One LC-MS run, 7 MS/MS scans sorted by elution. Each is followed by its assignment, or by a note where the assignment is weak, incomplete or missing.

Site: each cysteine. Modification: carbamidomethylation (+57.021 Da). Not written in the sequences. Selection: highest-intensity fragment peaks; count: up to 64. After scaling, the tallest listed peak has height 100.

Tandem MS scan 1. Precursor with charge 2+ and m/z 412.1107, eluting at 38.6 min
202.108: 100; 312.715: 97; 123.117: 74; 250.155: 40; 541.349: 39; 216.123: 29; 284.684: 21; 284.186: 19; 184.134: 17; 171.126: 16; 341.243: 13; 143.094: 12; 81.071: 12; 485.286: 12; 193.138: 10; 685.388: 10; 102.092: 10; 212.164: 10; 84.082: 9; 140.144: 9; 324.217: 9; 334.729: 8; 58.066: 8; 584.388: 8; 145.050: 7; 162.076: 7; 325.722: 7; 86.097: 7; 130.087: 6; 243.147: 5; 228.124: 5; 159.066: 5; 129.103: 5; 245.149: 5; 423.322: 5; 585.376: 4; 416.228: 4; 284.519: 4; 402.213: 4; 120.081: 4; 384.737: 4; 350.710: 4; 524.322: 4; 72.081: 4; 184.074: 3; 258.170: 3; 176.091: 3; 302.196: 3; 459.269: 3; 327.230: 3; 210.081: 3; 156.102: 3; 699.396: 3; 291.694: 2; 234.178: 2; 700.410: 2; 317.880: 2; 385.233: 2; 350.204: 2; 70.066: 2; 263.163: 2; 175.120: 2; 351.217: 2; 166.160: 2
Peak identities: no assignments
Possible identities: no confident match

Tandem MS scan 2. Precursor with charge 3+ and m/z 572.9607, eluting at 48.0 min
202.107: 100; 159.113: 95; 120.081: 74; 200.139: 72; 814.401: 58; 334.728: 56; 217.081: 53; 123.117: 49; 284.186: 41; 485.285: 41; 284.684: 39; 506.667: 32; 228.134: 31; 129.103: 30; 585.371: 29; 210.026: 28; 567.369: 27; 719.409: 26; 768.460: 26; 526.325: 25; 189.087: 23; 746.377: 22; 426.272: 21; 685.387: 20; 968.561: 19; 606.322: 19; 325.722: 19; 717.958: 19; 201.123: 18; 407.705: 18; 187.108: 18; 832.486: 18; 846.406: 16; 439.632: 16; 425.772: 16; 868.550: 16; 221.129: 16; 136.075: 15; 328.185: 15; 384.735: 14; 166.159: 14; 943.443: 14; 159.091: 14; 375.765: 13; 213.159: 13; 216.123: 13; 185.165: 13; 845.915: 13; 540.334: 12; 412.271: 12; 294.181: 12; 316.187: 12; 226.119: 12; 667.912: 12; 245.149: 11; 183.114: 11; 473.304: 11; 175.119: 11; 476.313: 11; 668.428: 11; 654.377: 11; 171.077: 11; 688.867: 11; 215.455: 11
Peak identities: no assignments
Possible identities: unassigned

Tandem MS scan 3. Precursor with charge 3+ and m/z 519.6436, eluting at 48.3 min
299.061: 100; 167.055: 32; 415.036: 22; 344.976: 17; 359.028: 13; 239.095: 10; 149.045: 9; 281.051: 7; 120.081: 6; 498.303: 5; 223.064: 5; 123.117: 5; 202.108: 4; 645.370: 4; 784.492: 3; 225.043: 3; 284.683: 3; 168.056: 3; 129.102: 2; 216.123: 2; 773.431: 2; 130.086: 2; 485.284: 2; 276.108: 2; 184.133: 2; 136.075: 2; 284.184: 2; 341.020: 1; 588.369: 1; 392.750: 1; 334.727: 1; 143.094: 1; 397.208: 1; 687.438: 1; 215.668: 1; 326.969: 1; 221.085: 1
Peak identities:
ion	m/z
Imm-F	120.081
y(1)-H2O	129.102
y(1)-NH3	130.086
y(7)^2	392.750
b(8)^2	485.284
b(4)	498.303
y(5)	588.369
b(5)	645.370
y(6)	687.438
b(6)	773.431
y(7)	784.492
Possible identities:
1. RDLLFQPVAELKK: high

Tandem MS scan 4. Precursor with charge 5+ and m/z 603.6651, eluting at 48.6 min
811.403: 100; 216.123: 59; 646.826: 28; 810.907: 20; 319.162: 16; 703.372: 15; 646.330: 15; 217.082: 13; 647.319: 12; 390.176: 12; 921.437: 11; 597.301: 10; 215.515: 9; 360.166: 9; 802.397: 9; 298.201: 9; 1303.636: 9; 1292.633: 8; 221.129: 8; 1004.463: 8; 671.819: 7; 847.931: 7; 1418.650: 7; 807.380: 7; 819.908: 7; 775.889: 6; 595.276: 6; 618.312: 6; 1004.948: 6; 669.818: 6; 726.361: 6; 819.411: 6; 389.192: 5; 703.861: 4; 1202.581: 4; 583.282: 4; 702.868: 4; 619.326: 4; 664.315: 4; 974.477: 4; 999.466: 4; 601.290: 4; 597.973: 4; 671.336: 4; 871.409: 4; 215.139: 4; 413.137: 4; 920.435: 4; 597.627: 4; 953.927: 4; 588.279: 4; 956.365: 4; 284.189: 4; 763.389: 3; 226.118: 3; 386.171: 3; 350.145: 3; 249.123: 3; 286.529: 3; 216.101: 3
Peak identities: no assignments
Possible identities: none found

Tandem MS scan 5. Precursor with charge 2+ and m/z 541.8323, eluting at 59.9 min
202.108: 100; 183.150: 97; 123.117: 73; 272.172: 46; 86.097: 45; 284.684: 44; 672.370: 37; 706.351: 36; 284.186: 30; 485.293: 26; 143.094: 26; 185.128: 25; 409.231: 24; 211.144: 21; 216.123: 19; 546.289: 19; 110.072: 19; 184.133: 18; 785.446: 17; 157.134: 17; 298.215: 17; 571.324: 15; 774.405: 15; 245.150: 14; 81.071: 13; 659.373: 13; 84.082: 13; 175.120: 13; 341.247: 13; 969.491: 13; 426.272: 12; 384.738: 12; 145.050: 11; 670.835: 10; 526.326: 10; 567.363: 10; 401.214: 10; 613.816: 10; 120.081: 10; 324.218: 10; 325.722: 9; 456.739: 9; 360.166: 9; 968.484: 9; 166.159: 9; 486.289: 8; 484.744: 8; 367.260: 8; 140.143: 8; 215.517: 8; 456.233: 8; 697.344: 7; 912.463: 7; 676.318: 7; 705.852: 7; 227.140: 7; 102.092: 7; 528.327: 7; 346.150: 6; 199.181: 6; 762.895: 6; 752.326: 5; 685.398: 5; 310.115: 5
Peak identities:
ion	m/z
Imm-L/I	86.097
a(2)	157.134
y(1)	175.120
b(2)	185.128
b(3)	298.215
y(3)	401.214
y(5)	571.324
y(6)	672.370
y(7)	785.446
Possible identities:
1. ALLITGIPER: very high

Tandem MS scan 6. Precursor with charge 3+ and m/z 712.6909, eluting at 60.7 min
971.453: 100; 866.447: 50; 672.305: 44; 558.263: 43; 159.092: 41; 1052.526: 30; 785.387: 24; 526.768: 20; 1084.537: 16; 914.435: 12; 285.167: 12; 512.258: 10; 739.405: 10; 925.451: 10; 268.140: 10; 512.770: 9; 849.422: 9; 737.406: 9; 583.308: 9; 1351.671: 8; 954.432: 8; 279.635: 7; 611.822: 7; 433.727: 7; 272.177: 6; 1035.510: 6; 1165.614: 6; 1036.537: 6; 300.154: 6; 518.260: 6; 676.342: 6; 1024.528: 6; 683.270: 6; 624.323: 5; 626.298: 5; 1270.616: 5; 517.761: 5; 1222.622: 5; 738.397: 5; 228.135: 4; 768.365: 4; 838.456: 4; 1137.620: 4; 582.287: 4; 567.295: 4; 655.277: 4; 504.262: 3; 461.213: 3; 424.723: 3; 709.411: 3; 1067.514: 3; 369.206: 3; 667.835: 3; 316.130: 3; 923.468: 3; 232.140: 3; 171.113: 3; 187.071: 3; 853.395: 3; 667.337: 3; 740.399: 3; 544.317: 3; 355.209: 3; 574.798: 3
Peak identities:
ion	m/z
Imm-W	159.092
int. GL	171.113
int. GE	187.071
int. IN	228.135
y(2)	232.140
b(2)-NH3	268.140
y(5)^2	279.635
b(2)	285.167
int. GLE	300.154
int. EW	316.130
b(7)^2	369.206
b(8)-H2O^2	424.723
b(8)^2	433.727
y(4)	461.213
b(9)-H2O^2	517.761
b(9)-H2O^2 M+1	518.260
b(9)^2	526.768
y(5)	558.263
b(5)	567.295
b(10)-NH3^2	574.798
int. PGQGLE	582.287
b(10)^2	583.308
b(11)^2	611.822
b(6)	624.323
y(6)-NH3	655.277
b(12)-H2O^2	667.337
b(12)-H2O^2 M+1	667.835
y(6)	672.305
b(12)^2	676.342
a(7)	709.411
b(7)	737.406
y(7)-NH3	768.365
y(7)	785.387
a(8)	838.456
y(15)^2	849.422
b(8)	866.447
y(8)	914.435
y(9)-NH3	954.432
y(9)	971.453
a(9)	1024.528
b(9)-NH3	1035.510
b(9)	1052.526
y(10)-NH3	1067.514
y(10)	1084.537
a(10)	1137.620
b(10)	1165.614
b(11)	1222.622
y(11)	1270.616
b(12)	1351.671
Possible identities:
1. QRPGQGLEWIGEINPNDGR: very high

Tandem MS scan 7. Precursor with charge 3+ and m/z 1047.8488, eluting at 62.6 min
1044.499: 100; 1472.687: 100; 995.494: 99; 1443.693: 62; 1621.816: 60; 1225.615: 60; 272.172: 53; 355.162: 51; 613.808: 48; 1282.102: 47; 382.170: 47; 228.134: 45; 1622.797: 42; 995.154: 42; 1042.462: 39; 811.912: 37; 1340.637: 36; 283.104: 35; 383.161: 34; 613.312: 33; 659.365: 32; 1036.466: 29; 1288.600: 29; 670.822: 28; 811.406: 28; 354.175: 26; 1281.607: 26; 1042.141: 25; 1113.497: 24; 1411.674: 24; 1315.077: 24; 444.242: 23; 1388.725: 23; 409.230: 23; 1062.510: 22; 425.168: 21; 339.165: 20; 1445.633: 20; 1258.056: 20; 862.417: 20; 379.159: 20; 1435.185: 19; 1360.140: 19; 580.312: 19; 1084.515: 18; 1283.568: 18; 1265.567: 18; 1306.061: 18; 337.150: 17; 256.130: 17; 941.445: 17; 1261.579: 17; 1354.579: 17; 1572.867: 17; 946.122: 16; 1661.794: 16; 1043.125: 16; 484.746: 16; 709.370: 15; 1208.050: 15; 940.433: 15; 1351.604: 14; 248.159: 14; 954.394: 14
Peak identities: no assignments
Possible identities: unidentified

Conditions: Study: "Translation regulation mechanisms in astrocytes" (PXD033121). In terms of species, the sample is from Mus musculus. Digestion enzyme: trypsin. Instrument: Q Exactive HF; fragmentation: HCD.